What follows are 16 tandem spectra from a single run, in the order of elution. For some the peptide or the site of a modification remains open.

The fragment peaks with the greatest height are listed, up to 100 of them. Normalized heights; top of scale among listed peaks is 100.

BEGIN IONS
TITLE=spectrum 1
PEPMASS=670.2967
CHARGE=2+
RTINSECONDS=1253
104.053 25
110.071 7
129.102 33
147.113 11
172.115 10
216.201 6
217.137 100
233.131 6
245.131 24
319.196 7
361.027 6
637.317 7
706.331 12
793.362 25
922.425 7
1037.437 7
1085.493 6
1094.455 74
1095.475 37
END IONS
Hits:
#1 MLGDESGNSEATK picked at isotope +1: 0.99
Bonds covered: 7 of 12 | Taxon: Nasonia vitripennis | Observed mass: 1338.579 Da (M+1 peak)
Assigned peaks: a(2) 217.137, y(11) 1094.455, y(1)-H2O 129.102, y(8) 793.362, immonium M 104.053, b(2) 245.131, y(7) 706.331, y(1) 147.113, y(10) 1037.437, y(9) 922.425, y(3) 319.196

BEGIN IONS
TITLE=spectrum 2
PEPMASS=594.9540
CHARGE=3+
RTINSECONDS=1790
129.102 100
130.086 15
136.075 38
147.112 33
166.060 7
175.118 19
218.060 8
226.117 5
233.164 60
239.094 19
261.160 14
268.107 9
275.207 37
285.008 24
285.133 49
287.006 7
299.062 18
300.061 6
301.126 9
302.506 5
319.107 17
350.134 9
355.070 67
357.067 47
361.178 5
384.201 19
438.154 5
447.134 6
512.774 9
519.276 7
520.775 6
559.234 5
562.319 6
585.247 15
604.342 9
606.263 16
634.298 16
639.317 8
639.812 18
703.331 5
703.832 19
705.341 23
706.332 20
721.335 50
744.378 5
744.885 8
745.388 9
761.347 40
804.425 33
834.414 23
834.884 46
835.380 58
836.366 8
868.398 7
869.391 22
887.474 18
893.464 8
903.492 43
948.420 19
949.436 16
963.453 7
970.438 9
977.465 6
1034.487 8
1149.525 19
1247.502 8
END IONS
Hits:
#1 IFDEKDAELSDEDKK picked at isotope +1: 0.99
Bonds covered: 13 of 14 | Taxon: Nasonia vitripennis | Observed mass: 1781.840 Da (M+1 peak)
Assigned peaks: y(1)-H2O 129.102, a(2) 233.164, y(14)++ 13C 835.380, y(6) 721.335, y(14)++ 834.884, y(13)++ 761.347, y(2) 275.207, y(1) 147.112, y(7) 834.414, y(10) 1149.525, y(12)++ 703.832, b(8) 948.420, y(5) 634.298, y(1)-NH3 130.086, b(2) 261.160, y(9) 1034.487, y(11)++ 639.317, y(8) 963.453, y(4) 519.276, internal SDED 447.134, y(6)-H2O 703.331, y(6)++ 361.178

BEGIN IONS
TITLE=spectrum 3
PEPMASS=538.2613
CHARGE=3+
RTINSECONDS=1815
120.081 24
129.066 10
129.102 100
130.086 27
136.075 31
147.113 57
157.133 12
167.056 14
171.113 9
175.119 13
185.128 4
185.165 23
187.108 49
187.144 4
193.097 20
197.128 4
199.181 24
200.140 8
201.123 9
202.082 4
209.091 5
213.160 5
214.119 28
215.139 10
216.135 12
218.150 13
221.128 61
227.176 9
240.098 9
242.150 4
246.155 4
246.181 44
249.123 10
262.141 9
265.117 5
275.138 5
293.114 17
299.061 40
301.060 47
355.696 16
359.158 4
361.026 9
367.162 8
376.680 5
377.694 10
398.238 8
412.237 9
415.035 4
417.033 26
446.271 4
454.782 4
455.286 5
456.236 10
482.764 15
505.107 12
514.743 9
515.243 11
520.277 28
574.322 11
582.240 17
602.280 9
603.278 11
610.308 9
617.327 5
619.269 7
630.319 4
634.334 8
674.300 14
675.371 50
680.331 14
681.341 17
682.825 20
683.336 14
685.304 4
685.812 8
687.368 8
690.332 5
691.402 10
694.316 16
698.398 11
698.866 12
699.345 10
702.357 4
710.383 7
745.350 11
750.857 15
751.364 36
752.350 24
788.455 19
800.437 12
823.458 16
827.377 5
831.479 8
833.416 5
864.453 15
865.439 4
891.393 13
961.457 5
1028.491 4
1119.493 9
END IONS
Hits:
#1 HGGC(cam)LGLGLAAM(ox)GSHR picked at isotope +3: 0.50
#2 TFSNDDEITKTDVK: 0.15
Different peptides fit this precursor.
Observed mass: 1611.762 Da (M+3 peak)
Assigned peaks for the first candidate: b(8) 752.350, b(6) 582.240, y(7)-CH4SO 681.341, y(6) 674.300, y(1) 175.119, y(7) 745.350, y(5) 603.278, y(4) 456.236, y(14)-H2O++ 699.345, y(6)-CH4SO 610.308, b(8)++ 376.680, b(9) 865.439

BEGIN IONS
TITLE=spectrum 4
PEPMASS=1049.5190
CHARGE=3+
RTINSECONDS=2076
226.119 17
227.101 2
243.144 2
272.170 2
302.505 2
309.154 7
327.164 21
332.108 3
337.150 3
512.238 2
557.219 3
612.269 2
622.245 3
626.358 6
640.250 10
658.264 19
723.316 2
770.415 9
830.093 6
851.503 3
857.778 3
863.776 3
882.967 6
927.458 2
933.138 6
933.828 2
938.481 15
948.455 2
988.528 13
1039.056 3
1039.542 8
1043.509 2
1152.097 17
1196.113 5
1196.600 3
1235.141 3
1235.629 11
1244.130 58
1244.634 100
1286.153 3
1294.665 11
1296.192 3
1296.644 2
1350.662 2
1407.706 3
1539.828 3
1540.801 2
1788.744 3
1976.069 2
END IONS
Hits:
#1 SDEPQTPSPETPNPQPQHQPTPKPSGIPR picked at isotope +2: 0.90
Bonds covered: 11 of 28 | Taxon: Nasonia vitripennis | Observed mass: 3145.535 Da (M+2 peak)
Assigned peaks: y(23)++ 13C 1244.634, y(23)++ 1244.130, internal PQT 327.164, b(6) 658.264, y(21)++ 1152.097, internal PQ 226.119, y(26)+++ 938.481, y(18)++ 988.528, y(23)-NH3++ 1235.629, y(24)++ 1294.665, b(6)-H2O 640.250, y(14)++ 770.415, internal PNP 309.154, y(16)++ 882.967, y(6) 626.358, y(8) 851.503, y(19)++ 1039.056, b(5) 557.219, y(14) 1539.828, y(23)-H2O++ 1235.141, y(24)-NH3++ 1286.153, b(3) 332.108, y(2) 272.170, internal EP 227.101, y(18) 1976.069

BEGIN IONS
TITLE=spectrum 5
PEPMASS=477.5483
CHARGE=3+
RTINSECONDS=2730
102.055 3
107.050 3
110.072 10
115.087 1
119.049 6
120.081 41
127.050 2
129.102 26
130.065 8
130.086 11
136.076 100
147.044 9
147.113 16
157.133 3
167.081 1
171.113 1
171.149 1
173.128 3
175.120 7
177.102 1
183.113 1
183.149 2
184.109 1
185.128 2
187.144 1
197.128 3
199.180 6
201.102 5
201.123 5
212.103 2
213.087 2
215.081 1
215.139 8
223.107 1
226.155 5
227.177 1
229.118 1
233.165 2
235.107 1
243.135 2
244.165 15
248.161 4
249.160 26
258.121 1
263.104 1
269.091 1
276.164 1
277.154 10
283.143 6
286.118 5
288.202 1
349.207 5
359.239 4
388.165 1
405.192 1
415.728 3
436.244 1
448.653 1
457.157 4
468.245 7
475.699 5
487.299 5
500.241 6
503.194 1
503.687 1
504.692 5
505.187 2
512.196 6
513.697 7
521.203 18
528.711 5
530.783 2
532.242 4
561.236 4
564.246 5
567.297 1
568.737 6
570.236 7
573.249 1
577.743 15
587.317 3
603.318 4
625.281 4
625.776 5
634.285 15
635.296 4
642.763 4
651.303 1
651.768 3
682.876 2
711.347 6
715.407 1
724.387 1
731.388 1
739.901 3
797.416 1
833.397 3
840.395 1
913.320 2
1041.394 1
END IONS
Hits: no confident match
Observed mass: 1429.623 Da

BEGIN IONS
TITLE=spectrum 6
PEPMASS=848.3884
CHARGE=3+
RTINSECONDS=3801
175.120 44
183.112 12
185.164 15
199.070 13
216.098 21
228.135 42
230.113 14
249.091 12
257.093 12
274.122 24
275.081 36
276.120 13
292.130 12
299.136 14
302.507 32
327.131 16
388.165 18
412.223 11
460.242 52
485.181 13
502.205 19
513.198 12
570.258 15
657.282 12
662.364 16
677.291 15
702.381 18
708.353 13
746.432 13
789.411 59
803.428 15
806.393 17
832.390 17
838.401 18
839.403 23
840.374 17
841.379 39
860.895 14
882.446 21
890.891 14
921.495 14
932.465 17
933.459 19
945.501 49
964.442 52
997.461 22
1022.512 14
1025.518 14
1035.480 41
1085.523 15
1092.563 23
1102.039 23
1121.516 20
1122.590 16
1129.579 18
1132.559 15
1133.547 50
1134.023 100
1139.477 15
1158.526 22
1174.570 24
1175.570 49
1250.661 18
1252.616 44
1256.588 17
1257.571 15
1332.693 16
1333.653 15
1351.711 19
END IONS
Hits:
#1 INC(cam)NIFSYDYSGYGVSGGKPSEK picked at isotope +1: 0.95
#2 INC(cam)N(deam)IFSYDYSGYGVSGGKPSEK: 0.05
Either deamidation, or the instrument picked a heavier isotope.
Bonds covered: 11 of 22 | Taxon: Nasonia vitripennis | Observed mass: 2542.143 Da (M+1 peak)
Assigned peaks for the first candidate: b(21)++ 1134.023, y(8) 789.411, y(4) 460.242, y(18)++ 964.442, y(10) 945.501, y(13) 1252.616, b(2) 228.135, b(4) 502.205, y(7) 702.381, b(3) 388.165, y(14)++ 708.353, b(4)-NH3 485.181, internal FSYD 513.198

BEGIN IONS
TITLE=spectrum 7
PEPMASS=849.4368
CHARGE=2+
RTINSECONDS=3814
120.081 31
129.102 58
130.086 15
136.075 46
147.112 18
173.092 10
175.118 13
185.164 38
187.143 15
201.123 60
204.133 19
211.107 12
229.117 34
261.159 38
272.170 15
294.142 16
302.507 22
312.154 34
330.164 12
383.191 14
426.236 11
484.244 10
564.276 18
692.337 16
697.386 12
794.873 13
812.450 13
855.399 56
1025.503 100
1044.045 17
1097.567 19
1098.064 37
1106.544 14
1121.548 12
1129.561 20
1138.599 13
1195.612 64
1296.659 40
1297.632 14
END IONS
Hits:
#1 EVTATGLGLYQSC(cam)IGK picked at isotope +1: 0.99
Bonds covered: 11 of 15 | Observed mass: 1696.859 Da (M+1 peak)
Assigned peaks: y(9) 1025.503, y(11) 1195.612, a(2) 201.123, y(1)-H2O 129.102, y(7) 855.399, immonium Y 136.075, y(12) 1296.659, b(2) 229.117, b(3)-H2O 312.154, y(2) 204.133, y(1) 147.112, y(5) 564.276, y(6) 692.337, y(1)-NH3 130.086, b(4)-H2O 383.191, y(10) 1138.599, b(3) 330.164, b(2)-H2O 211.107, internal TA 173.092

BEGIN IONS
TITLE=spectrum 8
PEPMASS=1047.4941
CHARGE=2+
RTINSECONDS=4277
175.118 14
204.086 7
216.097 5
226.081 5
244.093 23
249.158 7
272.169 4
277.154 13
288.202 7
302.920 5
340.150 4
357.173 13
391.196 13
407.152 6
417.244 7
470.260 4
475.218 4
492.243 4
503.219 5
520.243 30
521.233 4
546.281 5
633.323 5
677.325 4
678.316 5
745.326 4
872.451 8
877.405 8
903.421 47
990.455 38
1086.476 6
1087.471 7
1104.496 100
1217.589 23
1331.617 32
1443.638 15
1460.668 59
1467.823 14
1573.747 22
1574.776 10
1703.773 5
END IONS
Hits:
#1 LYNEIENINSPEMEELR picked at isotope +1: 0.99
Bonds covered: 14 of 16 | Taxon: Nasonia vitripennis | Observed mass: 2092.974 Da (M+1 peak)
Assigned peaks: y(9) 1104.496, y(12) 1460.668, y(7) 903.421, y(8) 990.455, y(11) 1331.617, b(4) 520.243, internal NE 244.093, y(10) 1217.589, y(13) 1573.747, y(12)-NH3 1443.638, y(1) 175.118, internal NEI 357.173, b(2) 277.154, b(3) 391.196, y(2) 288.202, y(3) 417.244, a(2) 249.158, y(9)-NH3 1087.471, internal YNE 407.152, y(9)-H2O 1086.476, y(4) 546.281, internal NE-CO 216.097, b(4)-NH3 503.219, b(5) 633.323, internal NE-H2O 226.081, y(5) 677.325, a(4) 492.243, internal IENI 470.260

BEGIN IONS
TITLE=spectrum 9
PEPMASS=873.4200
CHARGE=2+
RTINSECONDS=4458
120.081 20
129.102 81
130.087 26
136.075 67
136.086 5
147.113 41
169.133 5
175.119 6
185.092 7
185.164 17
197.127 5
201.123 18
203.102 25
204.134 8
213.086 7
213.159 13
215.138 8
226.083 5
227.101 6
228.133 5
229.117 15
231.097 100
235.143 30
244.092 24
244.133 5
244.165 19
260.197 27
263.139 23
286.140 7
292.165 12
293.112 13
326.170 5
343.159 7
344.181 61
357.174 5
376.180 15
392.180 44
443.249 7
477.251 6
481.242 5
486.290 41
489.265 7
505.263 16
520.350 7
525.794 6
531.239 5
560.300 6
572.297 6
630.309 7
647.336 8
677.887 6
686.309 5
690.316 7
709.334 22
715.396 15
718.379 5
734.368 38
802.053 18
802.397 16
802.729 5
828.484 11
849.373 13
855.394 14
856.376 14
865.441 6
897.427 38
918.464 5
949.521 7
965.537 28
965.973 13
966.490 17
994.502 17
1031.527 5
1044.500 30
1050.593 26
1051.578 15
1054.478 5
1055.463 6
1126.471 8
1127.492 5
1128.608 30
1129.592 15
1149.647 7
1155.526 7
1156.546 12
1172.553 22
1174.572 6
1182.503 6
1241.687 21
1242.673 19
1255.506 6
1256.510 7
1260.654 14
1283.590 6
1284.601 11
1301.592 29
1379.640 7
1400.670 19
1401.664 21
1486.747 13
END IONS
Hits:
#1 TEIVEQFYSSALNDK picked at isotope +2: 0.90
Bonds covered: 12 of 14 | Taxon: Nasonia vitripennis | Observed mass: 1744.825 Da (M+2 peak)
Assigned peaks: b(2) 231.097, y(1)-H2O 129.102, immonium Y 136.075, b(3) 344.181, y(1) 147.113, y(8) 897.427, y(7) 734.368, y(9) 1044.500, y(11) 1301.592, y(1)-NH3 130.087, a(2) 203.102, y(10) 1172.553, y(12) 13C 1401.664, immonium F 120.081, y(12) 1400.670, y(3) 376.180, y(11)-H2O 13C 1284.601, y(6) 647.336, b(4) 443.249, y(10)-NH3 1155.526, internal LND 343.159, b(2)-H2O 213.086, y(4) 489.265, y(6)-NH3 630.309, b(5) 572.297, y(11)-H2O 1283.590, y(5) 560.300, y(2)-H2O 244.133, internal VEQ 357.174, b(3)-H2O 326.170

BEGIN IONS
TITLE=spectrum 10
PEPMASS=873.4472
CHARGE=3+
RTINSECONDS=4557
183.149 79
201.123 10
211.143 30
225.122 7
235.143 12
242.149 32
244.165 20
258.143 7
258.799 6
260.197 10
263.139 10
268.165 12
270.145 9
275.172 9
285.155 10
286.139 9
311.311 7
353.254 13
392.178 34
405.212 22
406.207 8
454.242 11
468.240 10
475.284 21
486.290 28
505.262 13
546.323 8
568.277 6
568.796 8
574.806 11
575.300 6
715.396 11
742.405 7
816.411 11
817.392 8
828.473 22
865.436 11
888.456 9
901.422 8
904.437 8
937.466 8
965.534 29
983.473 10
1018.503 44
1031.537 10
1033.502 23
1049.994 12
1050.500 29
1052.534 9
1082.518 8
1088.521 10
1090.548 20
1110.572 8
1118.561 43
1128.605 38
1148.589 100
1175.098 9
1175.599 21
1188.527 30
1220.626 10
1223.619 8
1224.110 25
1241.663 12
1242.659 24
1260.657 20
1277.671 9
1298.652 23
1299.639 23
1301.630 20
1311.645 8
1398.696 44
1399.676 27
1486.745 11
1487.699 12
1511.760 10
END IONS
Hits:
#1 TAPLGLTVC(cam)GHISYPYDNLASIQK: 0.90
Bonds covered: 11 of 23 | Taxon: Nasonia vitripennis | Observed mass: 2617.320 Da
Assigned peaks: y(10) 1148.589, y(12) 1398.696, y(20)++ 1118.561, a(3) 242.149, y(18)++ 1033.502, y(21)++ 13C 1175.599, y(4) 475.284, internal PLG 268.165, y(14)-NH3++ 816.411, y(10)++ 574.806, b(12) 1220.626, y(13) 1511.760, y(2) 275.172, b(3) 270.145, y(21)++ 1175.098, y(11) 1311.645, y(22)++ 1223.619, y(5) 546.323, y(2)-NH3 258.143

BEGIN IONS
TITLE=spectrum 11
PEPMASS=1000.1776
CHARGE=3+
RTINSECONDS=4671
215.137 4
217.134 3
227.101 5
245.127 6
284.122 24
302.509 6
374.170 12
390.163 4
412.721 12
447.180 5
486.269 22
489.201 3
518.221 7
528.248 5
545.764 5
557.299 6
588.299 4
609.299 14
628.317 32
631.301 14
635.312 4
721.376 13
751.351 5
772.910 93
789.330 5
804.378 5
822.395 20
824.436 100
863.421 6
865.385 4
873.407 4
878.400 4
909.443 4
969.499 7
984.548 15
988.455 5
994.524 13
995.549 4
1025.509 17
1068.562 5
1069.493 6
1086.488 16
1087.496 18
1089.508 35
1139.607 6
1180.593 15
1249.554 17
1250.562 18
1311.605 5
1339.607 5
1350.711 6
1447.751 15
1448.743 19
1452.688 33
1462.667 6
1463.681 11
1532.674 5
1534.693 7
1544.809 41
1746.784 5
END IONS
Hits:
#1 GDKSSIYAPEYQLPPGLGEGIPVGPGQNR picked at isotope +2: 0.90
Bonds covered: 11 of 28 | Taxon: Nasonia vitripennis | Observed mass: 2997.511 Da (M+2 peak)
Assigned peaks: y(8) 824.436, y(16)++ 772.910, y(16) 1544.809, b(13) 1452.688, y(6) 628.317, b(3)-NH3 284.122, b(8) 822.395, y(15) 13C 1448.743, y(15) 1447.751, y(12) 1180.593, internal PEYQL 631.301, y(10) 994.524, y(8)++ 412.721, internal PEYQ 518.221, y(14) 1350.711, b(12) 1339.607, internal PE 227.101, b(7) 751.351, b(8)-H2O 804.378, b(6) 588.299, internal PEY 390.163

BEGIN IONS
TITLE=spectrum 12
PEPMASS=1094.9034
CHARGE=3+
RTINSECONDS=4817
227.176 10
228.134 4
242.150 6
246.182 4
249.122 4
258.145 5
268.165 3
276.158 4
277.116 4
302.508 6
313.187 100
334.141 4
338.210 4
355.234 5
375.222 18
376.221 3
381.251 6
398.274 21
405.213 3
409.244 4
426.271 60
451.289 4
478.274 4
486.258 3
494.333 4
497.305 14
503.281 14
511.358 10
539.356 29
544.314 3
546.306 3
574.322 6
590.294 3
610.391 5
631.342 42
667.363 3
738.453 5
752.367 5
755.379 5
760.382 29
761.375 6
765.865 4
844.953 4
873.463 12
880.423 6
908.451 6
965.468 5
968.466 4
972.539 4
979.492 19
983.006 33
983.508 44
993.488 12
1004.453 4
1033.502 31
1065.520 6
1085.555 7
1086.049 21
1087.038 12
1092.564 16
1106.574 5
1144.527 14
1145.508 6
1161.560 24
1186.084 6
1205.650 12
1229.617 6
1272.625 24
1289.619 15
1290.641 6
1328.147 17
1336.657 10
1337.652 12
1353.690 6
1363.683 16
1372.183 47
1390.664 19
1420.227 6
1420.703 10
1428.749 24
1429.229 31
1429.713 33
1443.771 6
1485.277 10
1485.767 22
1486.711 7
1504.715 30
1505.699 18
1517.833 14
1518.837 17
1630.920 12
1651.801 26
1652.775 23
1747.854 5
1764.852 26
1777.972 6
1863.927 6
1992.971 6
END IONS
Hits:
#1 LAQLIAQSSQLHQVLFNTQQC(cam)LEGAQVEK picked at isotope +1: 0.99
Bonds covered: 20 of 28 | Taxon: Nasonia vitripennis | Observed mass: 3281.688 Da (M+1 peak)
Assigned peaks: b(3) 313.187, b(4) 426.271, y(24)++ 1372.183, y(6) 631.342, y(9) 1033.502, y(13) 1504.715, y(7) 760.382, b(5) 539.356, y(15) 1764.852, y(14) 1651.801, y(22)++ 1272.625, y(10) 1161.560, y(26)++ 13C 1485.767, a(4) 398.274, y(12) 1390.664, y(3) 375.222, y(23)-NH3++ 1328.147, b(14) 13C 1518.837, y(24)-NH3++ 1363.683, y(11) 1289.619, y(10)-NH3 1144.527, y(4) 503.281, b(14) 1517.833, b(15) 1630.920, y(8) 873.463, internal LI 227.176, y(23)++ 1336.657, y(26)++ 1485.277, a(5) 511.358, y(13)-H2O 1486.711, y(25)-NH3++ 1420.227, y(16) 1863.927, b(16) 1777.972, internal QL 242.150, y(5) 574.322, y(15)-NH3 1747.854, b(7) 738.453, internal QLI 355.234, b(6) 610.391, y(2)-H2O 258.145, y(2) 276.158, internal LHQV 478.274, internal QV 228.134, b(4)-NH3 409.244, y(4)-NH3 486.258

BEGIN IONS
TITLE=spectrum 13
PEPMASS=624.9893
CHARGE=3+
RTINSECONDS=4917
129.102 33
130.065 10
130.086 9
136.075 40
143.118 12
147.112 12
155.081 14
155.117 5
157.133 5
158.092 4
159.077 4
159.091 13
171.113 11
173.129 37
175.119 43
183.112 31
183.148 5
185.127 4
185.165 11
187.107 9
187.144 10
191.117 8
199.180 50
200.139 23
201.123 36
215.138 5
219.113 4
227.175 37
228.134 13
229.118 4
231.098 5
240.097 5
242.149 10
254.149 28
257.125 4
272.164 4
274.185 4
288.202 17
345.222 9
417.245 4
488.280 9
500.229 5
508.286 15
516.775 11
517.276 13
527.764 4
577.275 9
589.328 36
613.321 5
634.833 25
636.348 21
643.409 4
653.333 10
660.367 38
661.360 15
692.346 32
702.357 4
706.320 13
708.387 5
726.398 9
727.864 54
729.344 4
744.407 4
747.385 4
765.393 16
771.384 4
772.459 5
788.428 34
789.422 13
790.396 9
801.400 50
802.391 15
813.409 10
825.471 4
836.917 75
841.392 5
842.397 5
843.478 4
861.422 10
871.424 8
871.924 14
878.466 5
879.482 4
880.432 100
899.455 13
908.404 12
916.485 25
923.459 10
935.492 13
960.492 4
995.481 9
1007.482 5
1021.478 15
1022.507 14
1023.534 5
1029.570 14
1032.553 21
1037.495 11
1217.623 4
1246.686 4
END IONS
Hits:
#1 ISAFADTIPGLEQYAVR with a sodium ion in place of a proton (+21.982 Da); the site is not settled: 0.90
Taxon: Nasonia vitripennis | Observed mass: 1871.946 Da
Assigned peaks: y(16)++ 880.432, y(15)++ 836.917, y(13)++ 727.864, y(14)++ 801.400, y(1) 175.119, immonium Y 136.075, a(2) 173.129, b(2) 201.123, y(12)++ 692.346, b(2)-H2O 183.112, b(3)-H2O 254.149, y(9) 1032.553, y(5) 636.348, y(6) 765.393, y(4) 508.286, y(16)-NH3++ 871.924, internal PG 155.081, y(8) 935.492, y(9)++ 13C 517.276, internal GL-CO 143.118, y(9)++ 516.775, internal GL 171.113, internal TI-CO 187.144, b(10) 995.481, y(3) 345.222, y(16)-H2O++ 871.424, internal AF-CO 191.117, internal TI 215.138, y(7) 878.466, b(3) 272.164, y(1)-NH3 158.092, internal AF 219.113, y(2) 274.185, internal SA 159.077, y(6)-H2O 747.385, y(11) 1246.686

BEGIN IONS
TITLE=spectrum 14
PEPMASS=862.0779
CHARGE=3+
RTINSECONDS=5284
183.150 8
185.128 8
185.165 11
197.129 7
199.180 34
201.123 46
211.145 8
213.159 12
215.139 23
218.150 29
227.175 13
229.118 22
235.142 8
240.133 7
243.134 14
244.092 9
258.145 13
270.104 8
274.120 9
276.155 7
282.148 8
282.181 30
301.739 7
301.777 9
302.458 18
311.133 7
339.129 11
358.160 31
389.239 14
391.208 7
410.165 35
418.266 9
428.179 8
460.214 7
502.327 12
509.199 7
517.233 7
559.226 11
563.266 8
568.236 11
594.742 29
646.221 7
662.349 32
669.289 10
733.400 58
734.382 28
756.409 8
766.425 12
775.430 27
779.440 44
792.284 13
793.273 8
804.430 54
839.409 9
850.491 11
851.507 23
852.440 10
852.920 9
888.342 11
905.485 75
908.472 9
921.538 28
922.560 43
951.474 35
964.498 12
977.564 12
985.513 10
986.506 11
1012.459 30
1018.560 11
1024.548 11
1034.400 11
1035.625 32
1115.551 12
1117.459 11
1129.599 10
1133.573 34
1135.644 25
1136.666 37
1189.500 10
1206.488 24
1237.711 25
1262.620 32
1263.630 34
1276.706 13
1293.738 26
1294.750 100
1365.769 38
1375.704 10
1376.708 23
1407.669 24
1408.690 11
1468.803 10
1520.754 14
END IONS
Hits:
#1 AM(ox)ESNNELETALEDITAAC(cam)ILEK picked at isotope +3: 0.99
Bonds covered: 13 of 22 | Taxon: Nasonia vitripennis | Observed mass: 2583.212 Da (M+3 peak)
Assigned peaks: y(8) 905.485, y(6) 733.400, y(7) 804.430, y(17)-NH3++ 951.474, y(11) 13C 1263.630, y(10) 1133.573, y(11) 1262.620, y(5) 662.349, internal LED 358.160, b(11) 1206.488, y(12) 13C 1376.708, y(3) 389.239, b(7) 792.284, y(2)-H2O 258.145, y(4) 502.327, b(10)-H2O 1117.459, b(9) 1034.400, y(9) 1018.560, b(8)-NH3 888.342, y(12) 1375.704, b(6)-NH3 646.221, y(2) 276.155

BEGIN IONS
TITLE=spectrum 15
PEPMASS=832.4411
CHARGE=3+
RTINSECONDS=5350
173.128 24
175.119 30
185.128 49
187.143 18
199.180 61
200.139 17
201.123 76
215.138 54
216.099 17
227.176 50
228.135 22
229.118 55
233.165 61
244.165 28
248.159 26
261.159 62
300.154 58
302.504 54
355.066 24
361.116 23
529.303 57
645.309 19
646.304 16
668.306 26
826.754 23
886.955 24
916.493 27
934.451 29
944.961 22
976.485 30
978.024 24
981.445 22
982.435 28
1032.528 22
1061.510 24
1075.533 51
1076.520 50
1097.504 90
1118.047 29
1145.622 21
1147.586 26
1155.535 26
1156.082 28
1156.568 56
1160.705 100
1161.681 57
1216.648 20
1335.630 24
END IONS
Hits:
#1 ALDEIDAAIYHTPTLIELFVTK with a sodium ion in place of a proton (+21.982 Da) (unlocalised): 0.40
Observed mass: 2494.301 Da
Assigned peaks: y(10) 1160.705, b(10) 1097.504, b(3) 300.154, b(2) 185.128, b(9) 934.451, y(20)++ 1156.082, b(12)++ 668.306, y(20)-NH3++ 1147.586, y(2) 248.159, b(12) 1335.630, precursor-NH3+++ 826.754, b(17)++ 944.961

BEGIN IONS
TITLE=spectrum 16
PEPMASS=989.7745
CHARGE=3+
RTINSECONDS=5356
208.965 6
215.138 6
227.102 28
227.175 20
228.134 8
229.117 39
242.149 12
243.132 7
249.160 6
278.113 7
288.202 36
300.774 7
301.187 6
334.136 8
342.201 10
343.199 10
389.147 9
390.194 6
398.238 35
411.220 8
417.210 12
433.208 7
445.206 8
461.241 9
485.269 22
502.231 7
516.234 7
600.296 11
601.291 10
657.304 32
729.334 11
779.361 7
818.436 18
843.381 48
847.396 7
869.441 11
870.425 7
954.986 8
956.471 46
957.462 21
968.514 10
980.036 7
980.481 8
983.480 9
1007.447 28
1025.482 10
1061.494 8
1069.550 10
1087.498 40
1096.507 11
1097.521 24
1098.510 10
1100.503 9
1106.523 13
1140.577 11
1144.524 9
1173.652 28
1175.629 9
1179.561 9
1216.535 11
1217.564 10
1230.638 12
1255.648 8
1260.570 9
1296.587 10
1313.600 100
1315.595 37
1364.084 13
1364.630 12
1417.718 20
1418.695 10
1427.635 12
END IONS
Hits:
#1 DLLC(cam)VENYVWDMNPEMLNEDSPGPK picked at isotope +2: 0.98
Bonds covered: 17 of 24 | Taxon: Nasonia vitripennis | Observed mass: 2966.302 Da (M+2 peak)
Assigned peaks: y(12) 1313.600, y(8) 843.381, y(9) 956.471, y(10) 1087.498, b(2) 229.117, y(4) 398.238, y(12)++ 657.304, internal PE 227.102, b(8) 1007.447, y(5) 485.269, internal LL 227.175, b(9) 1106.523, y(13) 1427.635, y(7) 729.334, y(6) 600.296, y(11) 1216.535, y(12)-NH3 1296.587, b(5) 601.291, b(3) 342.201, internal C(cam)VE 389.147, internal LN 228.134, internal NY 278.113, b(4) 502.231, y(3) 301.187

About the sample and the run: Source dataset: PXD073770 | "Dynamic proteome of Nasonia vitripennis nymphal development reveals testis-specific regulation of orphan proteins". Derived from Nasonia vitripennis. Protease for the digest: trypsin. The instrument was Q Exactive HF.